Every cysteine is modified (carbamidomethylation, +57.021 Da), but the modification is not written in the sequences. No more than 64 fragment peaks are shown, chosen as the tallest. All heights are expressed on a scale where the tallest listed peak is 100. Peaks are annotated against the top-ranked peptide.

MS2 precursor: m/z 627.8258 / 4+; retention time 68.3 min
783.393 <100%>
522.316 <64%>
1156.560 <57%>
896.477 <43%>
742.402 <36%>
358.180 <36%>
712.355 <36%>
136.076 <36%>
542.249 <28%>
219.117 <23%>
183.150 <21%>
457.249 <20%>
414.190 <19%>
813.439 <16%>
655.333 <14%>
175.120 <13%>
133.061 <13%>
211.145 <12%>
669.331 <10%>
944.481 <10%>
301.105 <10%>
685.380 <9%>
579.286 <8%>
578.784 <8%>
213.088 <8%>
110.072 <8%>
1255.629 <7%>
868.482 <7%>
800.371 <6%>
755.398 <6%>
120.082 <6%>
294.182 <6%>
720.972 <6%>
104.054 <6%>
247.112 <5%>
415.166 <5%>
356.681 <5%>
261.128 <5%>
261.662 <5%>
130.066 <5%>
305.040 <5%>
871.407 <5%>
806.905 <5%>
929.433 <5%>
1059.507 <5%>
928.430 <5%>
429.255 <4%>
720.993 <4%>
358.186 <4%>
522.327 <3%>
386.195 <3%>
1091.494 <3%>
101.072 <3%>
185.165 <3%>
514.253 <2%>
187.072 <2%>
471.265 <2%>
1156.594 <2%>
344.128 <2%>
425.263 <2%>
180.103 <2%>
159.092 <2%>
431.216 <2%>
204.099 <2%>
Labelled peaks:
ion	m/z
y_1	175.120
y_3	425.263
y_4	522.316
y_4^2+	261.662
y_5	685.380
y_6	742.402
y_7	813.439
y_8	944.481
y_9	1059.507
y_10	1156.560
y_10^2+	578.784
y_10^3+	386.195
y_11	1255.629
int. PDM	344.128
int. PDMA	415.166
Imm-Q	101.072
Imm-M	104.054
Imm-H	110.072
Imm-Y	136.076
y_10^2+ iso1	579.286
Possible peptides:
* [Acetyl]-HHLQLGALPLMVPDMAGYPHIR 90%
Mods: acetylation on the N-terminus
Chemical formula: C114H178N32O28S2
Intensity explained: 37%
Cleavages seen: 10 of 21
From protein: E3 ubiquitin-protein ligase Arkadia (RNF111, Q6ZNA4)
Protein's organism: Homo sapiens
Neutral mass: 2507.274 Da

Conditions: Sample species: Homo sapiens. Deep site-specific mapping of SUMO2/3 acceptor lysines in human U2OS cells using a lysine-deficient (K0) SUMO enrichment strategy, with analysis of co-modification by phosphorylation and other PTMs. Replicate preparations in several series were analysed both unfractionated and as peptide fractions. Sample conditions: strain: U2OS; material: cells; method: Q Exactive HF; fraction: F4. Method used for fragmentation: HCD.